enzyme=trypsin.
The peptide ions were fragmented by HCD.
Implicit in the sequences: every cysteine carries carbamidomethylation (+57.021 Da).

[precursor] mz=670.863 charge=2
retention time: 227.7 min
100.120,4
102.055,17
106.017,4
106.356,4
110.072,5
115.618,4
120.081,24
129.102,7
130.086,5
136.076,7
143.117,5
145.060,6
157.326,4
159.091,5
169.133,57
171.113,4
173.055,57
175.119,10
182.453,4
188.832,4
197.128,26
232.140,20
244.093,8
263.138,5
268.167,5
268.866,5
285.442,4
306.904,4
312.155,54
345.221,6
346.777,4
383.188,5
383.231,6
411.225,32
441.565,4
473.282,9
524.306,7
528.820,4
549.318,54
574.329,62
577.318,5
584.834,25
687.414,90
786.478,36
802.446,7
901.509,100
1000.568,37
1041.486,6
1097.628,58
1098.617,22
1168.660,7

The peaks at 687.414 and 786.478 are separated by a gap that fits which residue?
With a residue mass of 99.068, valine (V) matches the gap of 99.064.

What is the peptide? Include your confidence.
(carb)-EAPVDVLTQIGR
Confidence: 99%

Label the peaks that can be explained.
102.055: E immonium | 143.117: int. IG-CO | 145.060: a1 | 169.133: int. PV-CO | 171.113: int. IG | 173.055: b1 | 175.119: y1 | 197.128: int. PV | 232.140: y2 | 244.093: b2 | 268.167: int. APV | 312.155: int. PVD | 345.221: y3 | 411.225: int. PVDV | 473.282: y4 | 524.306: int. PVDVL | 549.318: y10++ | 574.329: y5 | 584.834: y11++ | 687.414: y6 | 786.478: y7 | 901.509: y8 | 1000.568: y9 | 1097.628: y10 | 1168.660: y11

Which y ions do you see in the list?
y1, y2, y3, y4, y5, y6, y7, y8, y9, y10 and y11.